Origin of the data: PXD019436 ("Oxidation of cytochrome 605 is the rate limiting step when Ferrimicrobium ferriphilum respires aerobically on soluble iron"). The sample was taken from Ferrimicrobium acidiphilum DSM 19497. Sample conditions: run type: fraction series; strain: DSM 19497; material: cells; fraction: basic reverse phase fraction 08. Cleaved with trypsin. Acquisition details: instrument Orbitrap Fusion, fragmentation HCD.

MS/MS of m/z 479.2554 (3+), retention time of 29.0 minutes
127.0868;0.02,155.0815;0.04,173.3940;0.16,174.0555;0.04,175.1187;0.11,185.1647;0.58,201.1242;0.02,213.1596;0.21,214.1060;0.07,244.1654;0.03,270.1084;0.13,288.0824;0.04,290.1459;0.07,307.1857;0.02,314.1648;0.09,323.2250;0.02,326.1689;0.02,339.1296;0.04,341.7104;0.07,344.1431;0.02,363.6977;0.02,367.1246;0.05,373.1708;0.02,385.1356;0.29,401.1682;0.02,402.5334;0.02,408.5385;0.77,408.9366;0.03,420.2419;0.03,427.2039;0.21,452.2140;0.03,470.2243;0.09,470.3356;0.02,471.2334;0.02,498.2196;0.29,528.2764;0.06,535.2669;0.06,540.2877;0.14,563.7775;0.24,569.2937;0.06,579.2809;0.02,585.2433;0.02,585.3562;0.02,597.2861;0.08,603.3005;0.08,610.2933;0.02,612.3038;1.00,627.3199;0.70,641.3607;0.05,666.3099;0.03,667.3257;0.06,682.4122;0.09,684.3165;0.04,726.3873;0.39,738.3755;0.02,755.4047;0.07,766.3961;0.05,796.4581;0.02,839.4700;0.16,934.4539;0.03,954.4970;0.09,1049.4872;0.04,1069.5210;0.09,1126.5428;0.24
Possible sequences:
* VLPGDDLVSLHDR [confident, 99%]
Elemental formula: C62H102N18O21; Monoisotopic mass: 1434.7467 Da; Precursor error: -1.6 ppm; Intensity explained: 83%; Cleavages seen: 11 of 12; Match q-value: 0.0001; Protein: Phosphoribosylglycinamide formyltransferase (purN, A0A0D8FTW5); Organism: Ferrimicrobium acidiphilum; Neutral mass: 1434.744 Da; Stretches of unproven order: V1-L2
Peak assignments: 127.0868 = int PG-CO, 155.0815 = int PG, 175.1187 = y1+, 185.1647 = a2+, 201.1242 = int SL, 213.1596 = b2+, 214.1060 = y3++, 270.1084 = int PGD, 288.0824 = int GDD, 290.1459 = y2+, 314.1648 = y5++, 344.1431 = int DDL, 363.6977 = y6++, 385.1356 = int PGDD, 401.1682 = int GDDL, 408.5385 = y11+++, 420.2419 = y7++, 427.2039 = y3+, 498.2196 = int PGDDL, 535.2669 = y9++, 540.2877 = y4+, 563.7775 = y10++, 569.2937 = a6+, 579.2809 = b6-H2O+, 597.2861 = b6+, 603.3005 = y11-H2O++, 610.2933 = y5-NH3+, 612.3038 = y11++, 627.3199 = y5+, 726.3873 = y6+, 839.4700 = y7+, 954.4970 = y8+, 1069.5210 = y9+, 1126.5428 = y10+